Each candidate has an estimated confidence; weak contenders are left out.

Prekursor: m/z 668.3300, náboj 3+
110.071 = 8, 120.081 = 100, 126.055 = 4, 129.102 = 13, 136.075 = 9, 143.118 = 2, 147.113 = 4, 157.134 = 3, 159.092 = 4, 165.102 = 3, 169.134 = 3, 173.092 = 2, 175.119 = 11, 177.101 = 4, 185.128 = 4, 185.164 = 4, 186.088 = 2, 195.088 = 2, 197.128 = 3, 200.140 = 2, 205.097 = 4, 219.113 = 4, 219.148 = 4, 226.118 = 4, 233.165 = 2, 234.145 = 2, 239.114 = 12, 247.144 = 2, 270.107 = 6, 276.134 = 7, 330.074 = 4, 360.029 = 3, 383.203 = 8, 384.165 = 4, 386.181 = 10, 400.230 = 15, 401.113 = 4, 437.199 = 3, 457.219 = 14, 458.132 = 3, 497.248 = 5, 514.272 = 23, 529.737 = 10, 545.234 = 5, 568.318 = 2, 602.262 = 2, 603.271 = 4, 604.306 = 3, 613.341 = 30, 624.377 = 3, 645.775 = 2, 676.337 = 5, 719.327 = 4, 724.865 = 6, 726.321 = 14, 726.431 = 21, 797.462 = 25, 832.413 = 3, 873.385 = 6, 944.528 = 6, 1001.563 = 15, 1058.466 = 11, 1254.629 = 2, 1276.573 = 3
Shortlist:
#1 THFAPGDFQGFALVNPQR with an M+1 precursor (confidence 90%)
Modified residues: none
Chemical formula: C92H132N26O25
Measured neutral mass: 2001.968 Da (M+1 peak)
Marked peaks: y1 = 175.119, y3 = 400.230, y4 = 514.272, y5 = 613.341, y6 = 726.431, y7 = 797.462, y8 = 944.528, y13(2+) = 724.865, b2 = 239.114, b3 = 386.181, b4 = 457.219, b7 = 726.321, b8 = 873.385, b8(2+) = 437.199, b10 = 1058.466, b10(2+) = 529.737, b11(2+) = 603.271, b12 = 1276.573, y3-NH3 = 383.203, y4-NH3 = 497.248, internal AL-CO = 157.134, internal GF-CO = 177.101, internal AL = 185.128, internal QG = 186.088, internal GF = 205.097, internal FA = 219.113, internal PQ = 226.118, internal PGD = 270.107, internal FQ = 276.134, internal PGDFQ = 545.234, immonium H = 110.071, immonium F = 120.081

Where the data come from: Sample: Homo sapiens. Sample details: material: urine; clinical group: healthy; extract: protein fraction (ultrafiltration retentate, digested); fraction: fraction 6; method: LC-MS/MS, Q Exactive. Spectra were acquired by HCD fragmentation.